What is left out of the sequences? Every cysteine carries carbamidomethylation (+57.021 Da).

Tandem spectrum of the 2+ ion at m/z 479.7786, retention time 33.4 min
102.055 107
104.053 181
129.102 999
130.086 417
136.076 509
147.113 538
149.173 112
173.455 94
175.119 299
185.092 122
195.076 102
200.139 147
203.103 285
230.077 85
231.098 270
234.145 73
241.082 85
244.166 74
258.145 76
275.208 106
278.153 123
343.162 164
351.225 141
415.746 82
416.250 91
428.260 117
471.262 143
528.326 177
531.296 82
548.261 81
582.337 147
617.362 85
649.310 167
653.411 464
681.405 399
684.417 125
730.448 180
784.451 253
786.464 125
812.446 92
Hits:
1. ATVRPGVMK (secure)
Modifications: none
Intensity explained: 52%
Protein: Electron transfer flavoprotein FAD-binding domain protein (etfA, D5RDU7)
Location: 217-225
Measured neutral mass: 957.543 Da
Order not shown by the fragments: A1-T2, V3-R4, P5-G6
Fragment assignments: 104.053 Imm-M; 129.102 y1-H2O; 130.086 y1-NH3; 147.113 y1; 244.166 a3; 278.153 y2; 428.260 b4; 471.262 precursor-NH3++; 531.296 y5; 582.337 b6; 653.411 a7; 681.405 b7; 784.451 a8; 786.464 y7; 812.446 b8

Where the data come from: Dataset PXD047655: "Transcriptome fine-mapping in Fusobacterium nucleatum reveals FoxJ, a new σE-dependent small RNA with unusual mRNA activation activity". This one is from Fusobacterium nucleatum subsp. nucleatum ATCC 23726. Conditions of this sample: strain: ATCC 23726; material: cells; genome: NZ_CP028109.1. Proteins were proteolysed with trypsin. The fragmentation method was HCD, and the measurements were made on Orbitrap Fusion.